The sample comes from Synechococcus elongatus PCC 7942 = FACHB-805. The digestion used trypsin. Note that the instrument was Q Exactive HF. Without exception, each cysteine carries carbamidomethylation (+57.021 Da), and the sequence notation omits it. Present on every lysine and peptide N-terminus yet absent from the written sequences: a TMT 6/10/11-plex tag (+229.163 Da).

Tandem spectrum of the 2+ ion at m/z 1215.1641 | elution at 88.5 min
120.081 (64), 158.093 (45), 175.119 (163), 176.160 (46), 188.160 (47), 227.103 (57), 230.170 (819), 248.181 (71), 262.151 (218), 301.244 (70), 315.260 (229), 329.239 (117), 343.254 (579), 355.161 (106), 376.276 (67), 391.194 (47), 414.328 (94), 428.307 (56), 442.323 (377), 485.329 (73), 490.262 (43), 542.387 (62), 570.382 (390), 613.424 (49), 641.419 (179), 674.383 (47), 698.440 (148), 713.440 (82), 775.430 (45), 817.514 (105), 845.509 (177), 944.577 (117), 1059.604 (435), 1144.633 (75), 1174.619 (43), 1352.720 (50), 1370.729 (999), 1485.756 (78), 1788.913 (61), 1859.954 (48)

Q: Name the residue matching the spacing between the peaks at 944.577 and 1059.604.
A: Gap of 115.027 observed, consistent with residue mass 115.027 for aspartate (D).

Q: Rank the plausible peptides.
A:
1. LVQAGFVDPEQLQTALVESR [firm]

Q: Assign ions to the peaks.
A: y12 1370.729, cleaved tag 230.170, b1 343.254, b8 1059.604, b3 570.382, b2 442.323, a1 315.260, y2 262.151, b4 641.419, b6 845.509, y1 175.119, b5 698.440, b7 944.577, PEQ internal 355.161, a6 817.514, a2 414.328, y13 1485.756, y10 1144.633, imm(F) 120.081, a3 542.387, y16 1788.913, PE internal 227.103, y12-H2O 1352.720, a4 613.424, y17 1859.954, y3 391.194, y6 674.383, y1-NH3 158.093, y7 775.430, y4 490.262

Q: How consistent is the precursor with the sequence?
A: Against the calculated m/z of 1215.1655, the error is -1.2 ppm.

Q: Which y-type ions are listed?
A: y1, y2, y3, y4, y6, y7, y10, y12, y13, y16 and y17.

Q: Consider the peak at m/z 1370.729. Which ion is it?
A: m/z 1370.729 is assigned as y12, that is, the last 12 residues (PEQLQTALVESR), charge 1+.

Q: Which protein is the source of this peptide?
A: ATPase (Synpcc7942_2071, Q31LG8), residues 25 to 44; the same sequence is also encoded elsewhere (other genes: 1).